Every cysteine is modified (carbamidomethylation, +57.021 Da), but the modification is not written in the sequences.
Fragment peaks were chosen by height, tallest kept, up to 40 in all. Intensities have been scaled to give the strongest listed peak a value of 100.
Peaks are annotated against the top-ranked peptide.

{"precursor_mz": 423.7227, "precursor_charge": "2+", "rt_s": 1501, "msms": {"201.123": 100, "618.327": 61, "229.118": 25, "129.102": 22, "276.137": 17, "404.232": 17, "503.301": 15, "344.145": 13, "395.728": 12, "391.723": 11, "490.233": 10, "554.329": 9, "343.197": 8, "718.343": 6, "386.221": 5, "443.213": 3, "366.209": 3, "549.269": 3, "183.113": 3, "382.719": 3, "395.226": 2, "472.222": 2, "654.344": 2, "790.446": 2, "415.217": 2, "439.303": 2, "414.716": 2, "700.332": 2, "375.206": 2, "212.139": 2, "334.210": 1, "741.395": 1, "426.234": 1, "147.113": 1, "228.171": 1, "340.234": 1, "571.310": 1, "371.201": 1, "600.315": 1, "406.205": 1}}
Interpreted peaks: 129.102 (y1-H2O), 147.113 (y1), 201.123 (a2), 229.118 (b2), 344.145 (b3), 375.206 (y3), 414.716 (precursor-H2O++), 415.217 (precursor-NH3++), 472.222 (int(DKNN)), 503.301 (y4), 600.315 (y5-H2O), 618.327 (y5), 700.332 (b6)
Peptide matches:
1. EVDKNNK | 0.70
2. something unlisted | 0.30

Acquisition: Experimental condition: run type: standard. Precursors were fragmented using HCD. The peptides are synthetic standards.